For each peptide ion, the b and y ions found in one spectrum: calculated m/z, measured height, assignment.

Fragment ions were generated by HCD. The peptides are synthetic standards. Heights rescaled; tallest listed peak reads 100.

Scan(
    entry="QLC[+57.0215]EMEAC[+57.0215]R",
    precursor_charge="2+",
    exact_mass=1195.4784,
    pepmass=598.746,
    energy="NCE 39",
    peakList={1068.427: (10, "y_8+"), 955.343: (100, "y_7+"), 795.312: (55, "y_6+"), 666.270: (87, "y_5+"), 535.229: (53, "y_4+"), 406.187: (58, "y_3+"), 335.150: (20, "y_2+"), 242.150: (11, "b_2+"), 175.119: (50, "y_1+")}
)

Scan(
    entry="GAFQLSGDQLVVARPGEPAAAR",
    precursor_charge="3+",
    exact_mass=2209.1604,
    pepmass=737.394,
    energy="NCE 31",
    peakList={968.024: (16, "y_19++"), 903.995: (67, "y_18++"), 863.450: (8, "b_17++"), 847.453: (100, "y_17++"), 803.937: (38, "y_16++"), 775.426: (12, "y_15++"), 770.418: (2, "b_15++"), 768.400: (5, "y_8+"), 717.912: (17, "y_14++"), 653.883: (4, "y_13++"), 604.309: (3, "b_6+"), 597.341: (7, "y_12++"), 547.807: (9, "y_11++"), 517.277: (6, "b_5+"), 498.273: (2, "y_10++"), 485.283: (6, "y_5+"), 404.193: (7, "b_4+"), 276.134: (35, "b_3+"), 246.156: (2, "y_2+"), 175.119: (9, "y_1+"), 129.066: (3, "b_2+")}
)

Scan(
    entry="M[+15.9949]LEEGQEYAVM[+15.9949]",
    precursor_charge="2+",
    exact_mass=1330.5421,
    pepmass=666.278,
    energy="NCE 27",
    peakList={1166.503: (7, "b_10+"), 1067.435: (20, "b_9+"), 996.398: (11, "b_8+"), 833.335: (28, "b_7+"), 704.292: (6, "b_6+"), 519.212: (3, "b_4+"), 499.222: (8, "y_4+"), 390.169: (5, "b_3+"), 336.159: (10, "y_3+"), 265.122: (40, "y_2+"), 261.127: (6, "b_2+"), 166.053: (100, "y_1+")}
)

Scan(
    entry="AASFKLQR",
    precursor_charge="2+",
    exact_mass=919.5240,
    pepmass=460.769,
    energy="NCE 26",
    peakList={849.494: (4, "y_7+"), 778.457: (53, "y_6+"), 746.420: (3, "b_7+"), 691.425: (28, "y_5+"), 618.361: (4, "b_6+"), 544.357: (48, "y_4+"), 505.277: (2, "b_5+"), 425.251: (49, "y_7++"), 416.262: (49, "y_3+"), 389.732: (100, "y_6++"), 377.182: (2, "b_4+"), 346.216: (19, "y_5++"), 303.178: (11, "y_2+"), 272.682: (8, "y_4++"), 230.114: (15, "b_3+"), 175.119: (10, "y_1+"), 143.081: (24, "b_2+")}
)

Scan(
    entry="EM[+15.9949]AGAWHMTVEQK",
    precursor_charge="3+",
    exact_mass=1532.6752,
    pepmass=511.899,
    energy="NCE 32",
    peakList={872.429: (33, "y_7+"), 735.371: (51, "y_6+"), 629.306: (100, "y_11++"), 604.330: (36, "y_5+"), 593.787: (51, "y_10++"), 565.277: (18, "y_9++"), 529.758: (28, "y_8++"), 436.718: (36, "y_7++"), 404.214: (7, "y_3+"), 275.171: (29, "y_2+"), 147.113: (35, "y_1+")}
)

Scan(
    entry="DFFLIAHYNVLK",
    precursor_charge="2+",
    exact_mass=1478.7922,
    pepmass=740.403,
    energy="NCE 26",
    peakList={1333.694: (24, "b_11+"), 1220.610: (31, "b_10+"), 1217.704: (11, "y_10+"), 1121.542: (12, "b_9+"), 1070.636: (25, "y_9+"), 1007.499: (8, "b_8+"), 957.552: (67, "y_8+"), 844.468: (100, "y_7+"), 773.430: (44, "y_6+"), 707.376: (8, "b_6+"), 682.890: (12, "y_11++"), 636.372: (9, "y_5+"), 636.339: (11, "b_5+"), 609.356: (40, "y_10++"), 561.274: (5, "b_9++"), 535.821: (23, "y_9++"), 523.255: (53, "b_4+"), 479.279: (10, "y_8++"), 473.308: (8, "y_4+"), 410.171: (76, "b_3+"), 263.103: (34, "b_2+"), 260.197: (17, "y_2+"), 147.113: (24, "y_1+")}
)

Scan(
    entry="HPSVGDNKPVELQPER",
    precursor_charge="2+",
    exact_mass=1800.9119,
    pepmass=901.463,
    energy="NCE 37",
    peakList={1664.860: (4, "y_15+"), 1567.807: (14, "y_14+"), 1480.775: (9, "y_13+"), 1381.707: (9, "y_12+"), 1209.659: (16, "y_10+"), 1095.616: (8, "y_9+"), 967.521: (60, "y_8+"), 870.468: (3, "y_7+"), 832.934: (8, "y_15++"), 784.407: (5, "y_14++"), 771.400: (4, "y_6+"), 691.357: (3, "y_12++"), 642.357: (15, "y_5+"), 529.273: (4, "y_4+"), 401.214: (11, "y_3+"), 322.151: (3, "b_3+"), 235.119: (100, "b_2+"), 175.119: (15, "y_1+")}
)